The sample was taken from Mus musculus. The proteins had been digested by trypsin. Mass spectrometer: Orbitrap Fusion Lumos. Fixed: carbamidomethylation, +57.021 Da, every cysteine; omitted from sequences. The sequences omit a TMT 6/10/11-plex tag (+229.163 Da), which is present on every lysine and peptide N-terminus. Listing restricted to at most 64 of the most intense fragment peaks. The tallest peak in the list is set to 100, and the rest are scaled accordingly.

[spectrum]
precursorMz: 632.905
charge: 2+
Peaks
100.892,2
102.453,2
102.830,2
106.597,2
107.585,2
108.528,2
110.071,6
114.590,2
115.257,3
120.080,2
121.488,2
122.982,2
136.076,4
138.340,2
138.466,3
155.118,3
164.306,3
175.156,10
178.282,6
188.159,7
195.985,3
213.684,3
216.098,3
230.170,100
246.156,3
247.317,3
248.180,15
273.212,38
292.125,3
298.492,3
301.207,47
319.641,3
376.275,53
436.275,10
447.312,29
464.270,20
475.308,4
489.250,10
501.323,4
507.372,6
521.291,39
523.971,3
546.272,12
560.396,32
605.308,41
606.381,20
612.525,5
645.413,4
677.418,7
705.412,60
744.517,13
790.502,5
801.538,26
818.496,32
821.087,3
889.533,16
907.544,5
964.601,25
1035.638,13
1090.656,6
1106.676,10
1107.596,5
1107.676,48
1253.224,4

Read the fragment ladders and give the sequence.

The neutral mass of the precursor (m/z 632.905, 2+) is 1263.795 Da.

y ladder, starting at 19.018 for water plus a proton, read from the C-terminus:
y1 376.275: +357.257 = K(+229.16)
y2 447.312: +71.037 = A
y3 560.396: +113.084 = L/I
y5 744.517: +184.121 = possibly A + L/I
y6 801.538: +57.021 = G
y7 964.601: +163.063 = Y
Interval from the last y ion to the full peptide (MH+): 300.20 = A with the terminal +229.16

b series, N-terminal residue first, counted from a proton (1.007):
b1 301.207: +300.200 = A with the terminal +229.16
b2 464.270: +163.063 = Y
b3 521.291: +57.021 = G
b5 705.412: +184.121 = possibly A + L/I
b6 818.496: +113.084 = L/I
b7 889.533: +71.037 = A
Gap between the last b ion and the whole peptide (MH+, less water): 357.26 = K(+229.16)

That gives AYG(184.121 Da)LAK; these steps do not settle the rest. Mass does not tell L from I, so L stands for either.

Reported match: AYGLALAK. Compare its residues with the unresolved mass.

- LA: calculated 184.121, observed 184.121
Total: 1263.796 Da calculated, 1263.795 Da from the precursor.

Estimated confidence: 99%
Peaks accounted for:
y_1: 376.275
y_2: 447.312
y_3: 560.396
y_5: 744.517
y_6: 801.538
y_7: 964.601
b_1: 301.207
b_2: 464.270
b_3: 521.291
b_5: 705.412
b_6: 818.496
b_7: 889.533
a_1: 273.212
a_2: 436.275
a_5: 677.418
a_6: 790.502
immonium Y: 136.076
intact tag: 230.170